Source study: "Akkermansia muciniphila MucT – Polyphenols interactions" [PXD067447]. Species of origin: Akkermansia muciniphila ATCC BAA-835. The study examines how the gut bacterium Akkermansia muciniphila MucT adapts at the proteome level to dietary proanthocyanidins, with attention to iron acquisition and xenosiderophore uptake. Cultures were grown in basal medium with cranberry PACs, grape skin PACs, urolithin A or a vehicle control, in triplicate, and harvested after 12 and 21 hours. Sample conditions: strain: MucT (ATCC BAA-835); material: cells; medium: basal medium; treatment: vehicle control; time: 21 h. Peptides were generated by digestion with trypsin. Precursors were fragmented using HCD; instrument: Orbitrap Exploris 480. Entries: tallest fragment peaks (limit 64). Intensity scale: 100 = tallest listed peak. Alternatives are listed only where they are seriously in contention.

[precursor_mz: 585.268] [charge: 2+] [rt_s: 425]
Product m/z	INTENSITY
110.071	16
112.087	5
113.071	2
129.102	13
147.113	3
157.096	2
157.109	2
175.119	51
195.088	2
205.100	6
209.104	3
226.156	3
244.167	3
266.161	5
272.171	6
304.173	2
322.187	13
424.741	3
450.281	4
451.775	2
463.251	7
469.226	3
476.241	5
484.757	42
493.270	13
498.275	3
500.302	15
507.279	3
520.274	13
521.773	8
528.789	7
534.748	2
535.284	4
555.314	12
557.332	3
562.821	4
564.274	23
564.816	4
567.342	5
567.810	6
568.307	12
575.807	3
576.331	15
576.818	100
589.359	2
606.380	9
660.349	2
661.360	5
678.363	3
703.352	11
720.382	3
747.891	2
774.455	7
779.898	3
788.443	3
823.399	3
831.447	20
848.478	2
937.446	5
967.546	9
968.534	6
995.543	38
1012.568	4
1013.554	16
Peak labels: 147.113 y1, 823.399 y7, 937.446 y8, 469.226 y8++, 534.748 y9++, 129.102 y1-H2O, 205.100 a2
Sequence: TMNC(+71.04)TDKTGK
Confidence: very weak
Precursor neutral mass: 1168.521 Da